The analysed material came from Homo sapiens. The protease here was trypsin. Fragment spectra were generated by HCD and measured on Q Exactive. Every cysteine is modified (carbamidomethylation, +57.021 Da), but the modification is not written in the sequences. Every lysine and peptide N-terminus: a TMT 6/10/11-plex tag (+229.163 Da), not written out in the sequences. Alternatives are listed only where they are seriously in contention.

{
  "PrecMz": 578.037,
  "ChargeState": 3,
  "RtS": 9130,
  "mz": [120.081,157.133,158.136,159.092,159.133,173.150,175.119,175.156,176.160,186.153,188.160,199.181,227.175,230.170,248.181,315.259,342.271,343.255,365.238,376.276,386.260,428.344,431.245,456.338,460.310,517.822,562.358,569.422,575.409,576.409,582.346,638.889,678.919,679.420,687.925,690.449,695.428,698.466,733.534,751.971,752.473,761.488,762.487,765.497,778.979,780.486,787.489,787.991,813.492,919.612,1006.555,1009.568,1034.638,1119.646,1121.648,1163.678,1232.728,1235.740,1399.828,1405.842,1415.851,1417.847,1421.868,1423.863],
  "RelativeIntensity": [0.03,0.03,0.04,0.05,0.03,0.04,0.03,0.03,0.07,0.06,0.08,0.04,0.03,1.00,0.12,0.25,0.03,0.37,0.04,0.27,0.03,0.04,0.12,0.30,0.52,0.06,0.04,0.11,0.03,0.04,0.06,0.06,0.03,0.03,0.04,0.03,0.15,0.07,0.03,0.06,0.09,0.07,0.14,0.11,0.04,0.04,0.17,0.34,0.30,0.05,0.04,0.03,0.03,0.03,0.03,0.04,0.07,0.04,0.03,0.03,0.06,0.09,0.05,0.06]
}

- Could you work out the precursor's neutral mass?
  The m/z less the proton mass (1.00728), all multiplied by 3, is 1731.089 Da.

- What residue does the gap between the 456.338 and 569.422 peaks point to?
  Observed 113.084, residue mass 113.084, matched to leucine or isoleucine (L/I).

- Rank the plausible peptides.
  ILIEDWKK
Match confidence: very strong
Close rivals: none found

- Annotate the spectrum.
  immonium W at 159.092, int(LI-28) at 199.181, int(LI) at 227.175, intact tag at 230.170, a1 at 315.259, b1 at 343.255, y1 at 376.276, a2 at 428.344, b2 at 456.338, y3(2+) at 460.310, y4(2+) at 517.822, b3 at 569.422, y5(2+) at 582.346, y6(2+) at 638.889, b7(2+) at 678.919, b7(2+)+i at 679.420, y7(2+) at 695.428, b4 at 698.466, y2 at 733.534, b5 at 813.492, y3 at 919.612, y4 at 1034.638, y5 at 1163.678

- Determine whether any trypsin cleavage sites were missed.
  Total missed: 1 (after K7).